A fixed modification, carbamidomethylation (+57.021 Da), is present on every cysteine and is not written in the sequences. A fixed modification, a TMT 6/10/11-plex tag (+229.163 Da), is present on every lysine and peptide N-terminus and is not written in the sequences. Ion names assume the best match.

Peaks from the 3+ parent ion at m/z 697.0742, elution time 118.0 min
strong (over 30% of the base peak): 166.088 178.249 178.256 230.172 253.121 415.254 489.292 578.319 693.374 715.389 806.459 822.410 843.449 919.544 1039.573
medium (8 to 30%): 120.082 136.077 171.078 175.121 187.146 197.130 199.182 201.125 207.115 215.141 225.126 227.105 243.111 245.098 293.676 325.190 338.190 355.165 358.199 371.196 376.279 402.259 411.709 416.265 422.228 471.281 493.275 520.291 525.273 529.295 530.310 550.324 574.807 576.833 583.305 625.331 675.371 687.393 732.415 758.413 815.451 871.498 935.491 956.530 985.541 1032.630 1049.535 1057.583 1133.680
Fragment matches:
mz,ion
175.121,y1
416.265,y4
530.310,y5
693.374,y6
806.459,y7
919.544,y8
1032.630,y9
1133.680,y10
402.259,b2
489.292,b3
715.389,b5
843.449,b6
956.530,b7
1057.583,b8
471.281,b3-H2O
1039.573,b8-H2O
687.393,a5
815.451,a6
187.146,LT-CO internal
197.130,LT-H2O internal
215.141,LT internal
227.105,PE internal
243.111,NGA internal
355.165,PEQ internal
371.196,EQL internal
136.077,imm. Y
230.172,intact tag
Top candidate: TASPEQLTLLLYNGALR - near certain
Mods: only the fixed ones
Monoisotopic mass: 2088.1782 Da
Matched intensity: 52%
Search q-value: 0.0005
Source protein: Flagellar secretion chaperone FliS (Dhaf_4165, B8FTT1)
Organism: Desulfitobacterium hafniense
Observed mass: 2088.201 Da

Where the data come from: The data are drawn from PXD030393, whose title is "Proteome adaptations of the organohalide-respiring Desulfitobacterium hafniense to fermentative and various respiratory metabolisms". Taxonomy: Desulfitobacterium hafniense DCB-2. Experimental condition: strain: DCB-2; material: cells; extract: OFF-Gel peptide fraction; fraction: 07. Proteins were subjected to digestion with trypsin. MS2 spectra: HCD, acquired on Orbitrap Fusion Lumos.